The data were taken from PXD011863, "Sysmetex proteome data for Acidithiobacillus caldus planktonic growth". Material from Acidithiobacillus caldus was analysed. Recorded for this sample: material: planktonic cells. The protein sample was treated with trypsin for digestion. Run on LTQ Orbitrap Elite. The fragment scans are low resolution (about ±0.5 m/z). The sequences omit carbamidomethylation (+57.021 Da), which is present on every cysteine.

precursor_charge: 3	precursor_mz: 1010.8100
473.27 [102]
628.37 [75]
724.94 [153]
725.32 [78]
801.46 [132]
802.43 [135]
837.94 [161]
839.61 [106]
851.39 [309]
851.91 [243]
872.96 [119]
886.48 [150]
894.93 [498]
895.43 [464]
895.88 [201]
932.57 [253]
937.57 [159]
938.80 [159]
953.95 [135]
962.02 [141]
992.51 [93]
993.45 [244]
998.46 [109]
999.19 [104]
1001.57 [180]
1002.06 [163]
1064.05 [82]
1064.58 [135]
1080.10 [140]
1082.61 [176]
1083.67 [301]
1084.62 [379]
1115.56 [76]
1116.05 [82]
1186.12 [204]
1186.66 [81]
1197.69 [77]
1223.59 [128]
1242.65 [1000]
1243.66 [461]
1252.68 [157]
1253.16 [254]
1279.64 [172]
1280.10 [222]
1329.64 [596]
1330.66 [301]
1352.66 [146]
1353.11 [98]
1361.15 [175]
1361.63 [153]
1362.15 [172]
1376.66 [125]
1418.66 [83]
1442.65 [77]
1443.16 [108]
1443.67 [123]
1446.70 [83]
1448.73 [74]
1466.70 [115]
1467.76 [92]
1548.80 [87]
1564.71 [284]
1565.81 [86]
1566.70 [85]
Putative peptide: SMNQSLGADRSAGAAFHSPNVMGTGIYYK (0.90)
Mods: none
Elemental formula: C130H200N38O42S2
Calculated monoisotopic mass: 3029.4124 Da
Precursor error: -1.4 ppm
Bonds covered: 9 of 28
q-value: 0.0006
Species: Acidithiobacillus caldus
Neutral mass: 3029.408 Da
Residues the ladder does not order: S1-D9, R10-F16, P19-V21, G23-I26
Assigned peaks:
473.27 [102] y3+
628.37 [75] unknown
724.94 [153] unknown
725.32 [78] unknown
801.46 [132] y7+
802.43 [135] unknown
837.94 [161] unknown
839.61 [106] unknown
851.39 [309] b17++
851.91 [243] unknown
872.96 [119] unknown
886.48 [150] unknown
894.93 [498] b18++
895.43 [464] unknown
895.88 [201] unknown
932.57 [253] y8+
937.57 [159] unknown
938.80 [159] unknown
953.95 [135] unknown
962.02 [141] unknown
992.51 [93] unknown
993.45 [244] unknown
998.46 [109] unknown
999.19 [104] unknown
1001.57 [180] unknown
1002.06 [163] unknown
1064.05 [82] y20++
1064.58 [135] unknown
1080.10 [140] unknown
1082.61 [176] unknown
1083.67 [301] unknown
1084.62 [379] unknown
1115.56 [76] b22++
1116.05 [82] unknown
1186.12 [204] unknown
1186.66 [81] unknown
1197.69 [77] unknown
1223.59 [128] unknown
1242.65 [1000] y11+
1243.66 [461] y11+ iso1
1252.68 [157] unknown
1253.16 [254] unknown
1279.64 [172] unknown
1280.10 [222] b26++
1329.64 [596] y12+
1330.66 [301] y12+ iso1
1352.66 [146] unknown
1353.11 [98] unknown
1361.15 [175] b27++
1361.63 [153] unknown
1362.15 [172] unknown
1376.66 [125] unknown
1418.66 [83] unknown
1442.65 [77] b28++
1443.16 [108] unknown
1443.67 [123] unknown
1446.70 [83] unknown
1448.73 [74] y13-H2O+
1466.70 [115] y13+
1467.76 [92] y13+ iso1
1548.80 [87] unknown
1564.71 [284] b16+
1565.81 [86] b16+ iso1
1566.70 [85] unknown